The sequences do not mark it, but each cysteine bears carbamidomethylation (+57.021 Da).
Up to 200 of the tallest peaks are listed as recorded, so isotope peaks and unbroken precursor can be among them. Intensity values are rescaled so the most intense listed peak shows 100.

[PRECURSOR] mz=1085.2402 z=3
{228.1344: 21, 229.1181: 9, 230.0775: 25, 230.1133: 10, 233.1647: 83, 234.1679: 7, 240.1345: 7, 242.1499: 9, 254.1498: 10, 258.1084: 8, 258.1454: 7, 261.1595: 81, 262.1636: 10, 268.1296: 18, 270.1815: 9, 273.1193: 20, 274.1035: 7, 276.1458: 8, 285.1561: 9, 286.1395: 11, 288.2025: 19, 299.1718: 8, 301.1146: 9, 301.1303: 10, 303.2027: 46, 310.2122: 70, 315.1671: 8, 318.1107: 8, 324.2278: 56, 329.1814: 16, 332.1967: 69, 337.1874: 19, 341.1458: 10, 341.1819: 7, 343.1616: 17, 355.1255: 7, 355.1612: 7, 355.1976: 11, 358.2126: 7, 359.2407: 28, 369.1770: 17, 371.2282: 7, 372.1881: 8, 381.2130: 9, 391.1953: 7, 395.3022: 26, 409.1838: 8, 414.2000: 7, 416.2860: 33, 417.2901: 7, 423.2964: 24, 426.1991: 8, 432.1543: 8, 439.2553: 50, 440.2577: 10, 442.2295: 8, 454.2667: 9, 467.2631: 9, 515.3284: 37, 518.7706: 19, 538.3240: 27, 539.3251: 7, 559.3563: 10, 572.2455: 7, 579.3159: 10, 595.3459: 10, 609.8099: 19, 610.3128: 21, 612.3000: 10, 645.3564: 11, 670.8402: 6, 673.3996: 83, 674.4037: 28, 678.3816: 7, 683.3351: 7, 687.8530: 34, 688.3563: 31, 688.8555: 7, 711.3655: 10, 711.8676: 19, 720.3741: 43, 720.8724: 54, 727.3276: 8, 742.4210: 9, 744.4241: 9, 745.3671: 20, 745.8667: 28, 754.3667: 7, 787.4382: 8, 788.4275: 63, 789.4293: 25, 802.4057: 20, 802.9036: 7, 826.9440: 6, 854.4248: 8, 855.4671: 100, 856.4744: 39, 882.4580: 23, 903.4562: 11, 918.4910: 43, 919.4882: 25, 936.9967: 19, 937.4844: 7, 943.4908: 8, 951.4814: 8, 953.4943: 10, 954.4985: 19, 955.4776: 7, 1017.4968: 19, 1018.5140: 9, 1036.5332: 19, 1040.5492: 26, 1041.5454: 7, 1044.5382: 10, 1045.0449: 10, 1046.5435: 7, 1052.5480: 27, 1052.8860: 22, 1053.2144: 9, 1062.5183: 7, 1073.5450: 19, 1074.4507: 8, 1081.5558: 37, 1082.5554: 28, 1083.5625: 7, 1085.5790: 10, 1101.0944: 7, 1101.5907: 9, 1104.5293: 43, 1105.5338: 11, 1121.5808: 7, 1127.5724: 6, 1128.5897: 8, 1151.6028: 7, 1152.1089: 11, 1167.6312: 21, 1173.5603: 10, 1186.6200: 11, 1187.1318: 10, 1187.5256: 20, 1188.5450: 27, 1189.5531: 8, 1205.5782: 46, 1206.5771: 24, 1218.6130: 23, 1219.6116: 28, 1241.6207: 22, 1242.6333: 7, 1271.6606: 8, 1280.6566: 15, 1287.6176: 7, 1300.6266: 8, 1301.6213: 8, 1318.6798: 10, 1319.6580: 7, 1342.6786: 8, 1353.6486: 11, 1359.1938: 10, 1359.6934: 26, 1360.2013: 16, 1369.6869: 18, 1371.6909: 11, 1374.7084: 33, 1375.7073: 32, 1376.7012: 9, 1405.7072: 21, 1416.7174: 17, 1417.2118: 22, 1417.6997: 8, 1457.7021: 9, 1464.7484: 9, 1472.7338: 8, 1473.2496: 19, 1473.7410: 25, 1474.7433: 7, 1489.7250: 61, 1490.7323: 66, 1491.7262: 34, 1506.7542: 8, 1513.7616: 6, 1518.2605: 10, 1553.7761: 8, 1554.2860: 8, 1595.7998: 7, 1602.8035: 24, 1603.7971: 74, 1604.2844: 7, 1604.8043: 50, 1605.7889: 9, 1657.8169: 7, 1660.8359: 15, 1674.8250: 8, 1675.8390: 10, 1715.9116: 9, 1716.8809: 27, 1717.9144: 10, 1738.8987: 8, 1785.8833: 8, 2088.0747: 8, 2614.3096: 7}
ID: VPIIDGTGEATLSQGVLLN[+0.9840]GVHYSSVNDLVGK, 0.99
Modifications: deamidation on N19
Elemental formula: C143H233N37O49
Precursor error: +3.4 ppm
Intensity explained: 34%
Cleavages seen: 18 of 31
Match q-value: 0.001
Neutral mass: 3252.699 Da
Order taken from the database: V1-I3, T7-E9, T11-L12, S13-V16, G20-V21, N27-D28, V30-K32
Peak annotations:
310.2122 → b3
1490.7323 → y14 isotope
1489.7250 → y14
324.2278 → internal PII
439.2553 → internal PIID
303.2027 → y3
918.4910 → y9
1081.5558 → y10
1491.7262 → y14 2nd isotope
687.8530 → y13²⁺
1374.7084 → y13
416.2860 → y4
1375.7073 → y13 isotope
688.3563 → y13²⁺ isotope
1082.5554 → y10 isotope
1219.6116 → y11 isotope
745.8667 → y14²⁺ isotope
538.3240 → b5
395.3022 → a4
919.4882 → y9 isotope
1602.8035 → y15
423.2964 → b4
882.4580 → b9
1218.6130 → y11
1167.6312 → b12
610.3128 → y11²⁺ isotope
745.3671 → y14²⁺
273.1193 → internal SQG
609.8099 → y11²⁺
1036.5332 → b11-H2O
343.1616 → internal NDL
329.1814 → internal LSQ
286.1395 → internal IDG
645.3564 → y6
1186.6200 → y23²⁺
440.2577 → internal PIID isotope
595.3459 → b6
1187.1318 → y23²⁺ isotope
953.4943 → b10
270.1815 → internal GVL
744.4241 → y7
1715.9116 → y16
1376.7012 → y13 2nd isotope
285.1561 → internal QGV
409.1838 → internal N[+0.9840]GVH
258.1084 → internal GEA
372.1881 → internal SQGV
442.2295 → internal VNDL
688.8555 → y13²⁺ 2nd isotope
274.1035 → internal DGT
417.2901 → y4 isotope
1083.5625 → y10 2nd isotope
539.3251 → b5 isotope
678.3816 → b7-H2O

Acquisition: Digestion was done with trypsin. Spectra from Q Exactive, fragmentation method HCD.